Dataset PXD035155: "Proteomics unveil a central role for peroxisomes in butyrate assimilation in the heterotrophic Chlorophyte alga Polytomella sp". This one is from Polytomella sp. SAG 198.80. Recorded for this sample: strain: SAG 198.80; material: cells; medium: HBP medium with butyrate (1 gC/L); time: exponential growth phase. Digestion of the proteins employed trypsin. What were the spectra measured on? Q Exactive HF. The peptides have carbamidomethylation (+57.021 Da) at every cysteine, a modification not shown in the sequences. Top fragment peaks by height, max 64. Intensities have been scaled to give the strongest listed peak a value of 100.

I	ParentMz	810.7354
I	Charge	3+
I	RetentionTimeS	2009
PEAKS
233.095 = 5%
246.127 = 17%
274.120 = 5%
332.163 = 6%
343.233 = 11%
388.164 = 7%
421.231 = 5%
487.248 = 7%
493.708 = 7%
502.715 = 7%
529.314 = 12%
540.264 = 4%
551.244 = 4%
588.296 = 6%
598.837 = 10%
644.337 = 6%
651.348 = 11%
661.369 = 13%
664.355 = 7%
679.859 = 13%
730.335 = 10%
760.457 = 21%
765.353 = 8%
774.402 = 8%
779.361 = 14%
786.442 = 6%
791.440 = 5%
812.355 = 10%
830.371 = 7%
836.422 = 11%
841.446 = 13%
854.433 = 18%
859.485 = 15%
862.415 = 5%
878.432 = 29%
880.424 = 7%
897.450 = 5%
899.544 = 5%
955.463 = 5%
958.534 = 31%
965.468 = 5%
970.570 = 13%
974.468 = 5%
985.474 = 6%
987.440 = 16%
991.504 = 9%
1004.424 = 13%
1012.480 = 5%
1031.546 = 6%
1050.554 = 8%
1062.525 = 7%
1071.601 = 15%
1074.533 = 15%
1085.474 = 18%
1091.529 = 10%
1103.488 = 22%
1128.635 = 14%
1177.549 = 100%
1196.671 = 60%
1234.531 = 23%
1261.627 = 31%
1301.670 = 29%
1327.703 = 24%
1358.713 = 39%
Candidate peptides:
  CLNYTNHTVMPEALEKWPVK (prob. 99%)
Elemental formula: C109H168N28O31S2; Theoretical neutral mass: 2429.1872 Da; Error: -1.2 ppm; Share of listed intensity explained: 30%; Protein match: Alpha-1,4 glucan phosphorylase (PPAR00522_LOCUS10682, A0A7S0V133); Position in protein: 404-423; Observed mass: 2429.184 Da; Residues the ladder does not order: C1-L2, Y4-T8, P11-E12, A13-L14, E15-K16, P18-K20
Peak identities:
246.127: a2+
274.120: b2+
332.163: internal TVM
343.233: y3+
388.164: b3+
493.708: b8-H2O++
502.715: b8++
529.314: y4+
540.264: internal PEALE
598.837: y10++
664.355: y11++
786.442: y6+
970.570: y8+
1004.424: b8+
1085.474: b9-H2O+
1103.488: b9+
1196.671: y10+
1234.531: b10+
1327.703: y11+